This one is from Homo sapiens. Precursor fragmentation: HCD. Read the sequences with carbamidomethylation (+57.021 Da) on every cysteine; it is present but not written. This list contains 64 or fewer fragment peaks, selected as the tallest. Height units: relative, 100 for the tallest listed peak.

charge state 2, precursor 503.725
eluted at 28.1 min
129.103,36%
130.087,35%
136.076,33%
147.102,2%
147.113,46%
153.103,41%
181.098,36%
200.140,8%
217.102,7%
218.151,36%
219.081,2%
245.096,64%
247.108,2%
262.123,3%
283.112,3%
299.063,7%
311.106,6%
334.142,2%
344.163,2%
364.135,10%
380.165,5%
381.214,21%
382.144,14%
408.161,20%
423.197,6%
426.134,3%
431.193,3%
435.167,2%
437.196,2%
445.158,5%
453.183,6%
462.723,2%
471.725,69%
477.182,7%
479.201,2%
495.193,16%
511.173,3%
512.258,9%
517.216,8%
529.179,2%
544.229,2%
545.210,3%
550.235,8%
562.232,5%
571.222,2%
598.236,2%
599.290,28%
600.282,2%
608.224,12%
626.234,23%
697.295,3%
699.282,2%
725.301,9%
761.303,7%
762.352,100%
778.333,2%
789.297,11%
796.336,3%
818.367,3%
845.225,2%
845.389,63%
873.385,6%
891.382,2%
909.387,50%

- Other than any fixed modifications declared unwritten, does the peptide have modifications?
  Yes, it has oxidation on M2.

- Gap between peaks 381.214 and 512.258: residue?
  Difference 131.044, in line with methionine (M) (residue mass 131.040).

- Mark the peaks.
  [(129.10, "y(1)-H2O"), (130.09, "y(1)-NH3"), (136.08, "Imm-Y"), (147.11, "y(1)"), (181.10, "b(2)-CH4SO"), (200.14, "y(2)-H2O"), (217.10, "a(2)"), (218.15, "y(2)"), (219.08, "internal-SM"), (245.10, "b(2)"), (283.11, "internal-M[Oxidation]Y-CO"), (311.11, "internal-M[Oxidation]Y"), (344.16, "b(3)-CH4SO"), (364.14, "internal-YSM-H2O"), (380.17, "a(3)"), (381.21, "y(3)"), (382.14, "internal-YSM"), (408.16, "b(3)"), (431.19, "b(4)-CH4SO"), (453.18, "internal-SMYA"), (471.73, "p-CH4SO²⁺"), (477.18, "b(4)-H2O"), (495.19, "b(4)"), (512.26, "y(4)"), (529.18, "internal-M[Oxidation]YSM"), (545.21, "internal-YSMY"), (562.23, "b(5)-CH4SO"), (598.24, "a(5)"), (599.29, "y(5)"), (608.22, "b(5)-H2O"), (626.23, "b(5)"), (725.30, "b(6)-CH4SO"), (761.30, "a(6)"), (762.35, "y(6)"), (789.30, "b(6)"), (796.34, "b(7)-CH4SO"), (845.39, "y(7)-CH4SO"), (891.38, "y(7)-H2O"), (909.39, "y(7)")]

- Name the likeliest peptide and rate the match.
  PM[Oxidation]YSMYAK
Probability: 99%
Not ruled out: none found